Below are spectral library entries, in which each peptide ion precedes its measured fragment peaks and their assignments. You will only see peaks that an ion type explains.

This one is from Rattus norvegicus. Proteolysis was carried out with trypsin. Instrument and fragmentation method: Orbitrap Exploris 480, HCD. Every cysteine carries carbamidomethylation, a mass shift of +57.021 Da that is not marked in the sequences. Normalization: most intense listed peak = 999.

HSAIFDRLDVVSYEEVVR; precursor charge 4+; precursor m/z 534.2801
<pre>
528.266, 999 b9++
502.296, 876 y4+
577.801, 827 b10++
631.339, 659 y5+
136.075, 433 Y immonium
661.844, 432 b12-H2O++
881.427, 362 y7+
110.071, 306 H immonium
373.255, 301 y3+
225.098, 235 b2+
613.336, 229 y5-H2O+
519.263, 214 b9-H2O++
794.402, 201 y6+
627.334, 159 b11++
568.798, 156 b10-H2O++
670.843, 146 b12++
484.285, 143 y4-H2O+
863.424, 141 y7-H2O+
274.188, 135 y2+
175.119, 109 y1+
618.327, 95 b11-H2O++
1055.521, 83 b9+
</pre>
Assignment confidence: confident

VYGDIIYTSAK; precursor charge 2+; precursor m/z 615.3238
<pre>
967.509, 999 y9+
136.075, 764 Y immonium
235.144, 684 a2+
569.292, 457 y5+
682.376, 371 y6+
1130.573, 297 y10+
406.230, 249 y4+
795.459, 218 y7+
336.118, 175 int(YGD)
263.140, 147 b2+
305.182, 143 y3+
910.484, 135 y8+
286.140, 117 int(GDI)
449.204, 91 int(YGDI)
399.224, 82 int(GDII)
435.187, 82 b4+
949.501, 62 y9-H2O+
551.279, 43 y5-H2O+
320.160, 41 b3+
129.103, 40 y1-H2O+
147.113, 38 y1+
218.150, 37 y2+
221.093, 34 int(YG)
265.119, 32 int(YT)
201.125, 25 y2-NH3+
</pre>
Assignment confidence: confident

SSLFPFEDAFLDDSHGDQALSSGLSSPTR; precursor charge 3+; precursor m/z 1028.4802
<pre>
270.145, 999 b3-H2O+
1325.116, 816 y25++
891.458, 397 y9+
288.155, 378 b3+
1138.523, 344 y22++
120.081, 273 F immonium
1375.694, 250 y14+
1203.051, 220 y23++
1004.539, 190 y10+
1081.011, 188 y21++
972.465, 184 y19++ 13C
489.196, 176 int(PFED)
1276.603, 170 y24++
1075.579, 167 y11+
547.286, 154 y5+
217.134, 148 int(FP-CO)
804.427, 147 y8+
1599.741, 145 y16+
245.128, 144 int(FP)
1512.752, 133 y15+
717.389, 117 y7+
1045.497, 116 y20++
971.962, 115 y19++
460.250, 113 y4+
374.171, 111 int(PFE)
1316.100, 101 y25-H2O++
110.071, 101 H immonium
1714.815, 90 y17+
</pre>
Assignment confidence: confident